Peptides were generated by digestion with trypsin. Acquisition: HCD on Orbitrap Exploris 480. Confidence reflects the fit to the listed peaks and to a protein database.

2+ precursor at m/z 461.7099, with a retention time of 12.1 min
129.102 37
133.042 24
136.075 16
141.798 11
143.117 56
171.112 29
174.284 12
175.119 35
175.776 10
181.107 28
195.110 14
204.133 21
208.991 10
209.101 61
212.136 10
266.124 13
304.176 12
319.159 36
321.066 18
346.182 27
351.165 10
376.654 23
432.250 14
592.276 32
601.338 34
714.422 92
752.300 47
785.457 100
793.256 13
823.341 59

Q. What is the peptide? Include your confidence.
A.
* VAC(+57.02)C(+57.02)IN(+0.98)GK (very strong)

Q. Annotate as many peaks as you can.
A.
y1-H2O: 129.10
Imm-C(cam): 133.04
a2: 143.12
b2: 171.11
y2: 204.13
y3: 319.16
y6++: 376.65
y5: 592.28
y6: 752.30
y7: 823.34

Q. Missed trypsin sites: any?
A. Missed sites: 0.

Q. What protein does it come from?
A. Importin N-terminal domain-containing protein (imb-3, Q9N5V3), residues 343 to 350.